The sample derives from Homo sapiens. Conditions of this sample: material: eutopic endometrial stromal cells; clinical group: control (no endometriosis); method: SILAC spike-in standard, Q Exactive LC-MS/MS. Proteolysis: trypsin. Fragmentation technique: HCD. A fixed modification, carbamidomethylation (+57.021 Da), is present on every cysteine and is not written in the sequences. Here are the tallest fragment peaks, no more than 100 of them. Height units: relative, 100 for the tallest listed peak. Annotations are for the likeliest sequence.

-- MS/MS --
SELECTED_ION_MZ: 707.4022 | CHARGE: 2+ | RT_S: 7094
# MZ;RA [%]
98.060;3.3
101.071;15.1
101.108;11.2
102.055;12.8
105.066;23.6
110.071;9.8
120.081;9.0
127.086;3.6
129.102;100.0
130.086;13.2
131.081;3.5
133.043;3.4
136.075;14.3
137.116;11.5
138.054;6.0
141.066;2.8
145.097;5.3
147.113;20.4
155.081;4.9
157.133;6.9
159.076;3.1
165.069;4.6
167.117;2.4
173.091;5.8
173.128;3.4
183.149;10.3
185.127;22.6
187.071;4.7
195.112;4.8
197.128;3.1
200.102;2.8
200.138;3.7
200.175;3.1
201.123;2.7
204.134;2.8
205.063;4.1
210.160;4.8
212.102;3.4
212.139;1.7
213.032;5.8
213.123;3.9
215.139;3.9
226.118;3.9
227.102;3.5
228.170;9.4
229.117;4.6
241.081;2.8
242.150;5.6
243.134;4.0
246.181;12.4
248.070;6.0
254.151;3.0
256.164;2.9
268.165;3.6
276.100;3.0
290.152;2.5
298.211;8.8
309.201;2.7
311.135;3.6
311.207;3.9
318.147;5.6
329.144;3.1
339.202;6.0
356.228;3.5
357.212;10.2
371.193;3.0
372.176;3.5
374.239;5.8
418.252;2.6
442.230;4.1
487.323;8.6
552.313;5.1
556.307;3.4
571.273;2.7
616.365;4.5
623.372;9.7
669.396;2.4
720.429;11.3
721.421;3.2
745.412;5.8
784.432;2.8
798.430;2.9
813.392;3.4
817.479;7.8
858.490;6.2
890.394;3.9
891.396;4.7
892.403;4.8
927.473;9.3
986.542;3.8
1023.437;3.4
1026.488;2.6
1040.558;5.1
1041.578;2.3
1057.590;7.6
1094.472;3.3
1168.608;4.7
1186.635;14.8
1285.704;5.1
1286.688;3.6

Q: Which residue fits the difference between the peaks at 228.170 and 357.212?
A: Gap 129.042: glutamate (E), residue mass 129.043.

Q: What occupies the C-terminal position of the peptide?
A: Lysine [K].

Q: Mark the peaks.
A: 101.07 (imm(Q)), 101.11 (a1), 102.06 (imm(E)), 129.10 (y1-H2O), 130.09 (y1-NH3), 147.11 (y1), 200.18 (a2), 210.16 (b2-H2O), 228.17 (b2), 246.18 (y2), 311.14 (internal-EAQ-H2O), 329.14 (internal-EAQ), 339.20 (b3-H2O), 356.23 (y3-H2O), 357.21 (b3), 371.19 (internal-QLQ[+0.9840]), 372.18 (internal-LQ[+0.9840]E), 374.24 (y3), 442.23 (internal-EAQL), 487.32 (y4), 556.31 (b5), 616.37 (y5), 669.40 (b6), 745.41 (y6), 798.43 (b7), 858.49 (y7), 927.47 (b8), 986.54 (y8), 1040.56 (b9), 1057.59 (y9), 1168.61 (b10), 1186.64 (y10), 1285.70 (y11)

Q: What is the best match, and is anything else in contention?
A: KVEAQLQ[+0.9840]ELQVK
Assignment confidence: almost certain, 99%

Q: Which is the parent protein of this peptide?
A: Myosin-9 (MYH9, P35579), residues 1249 to 1260.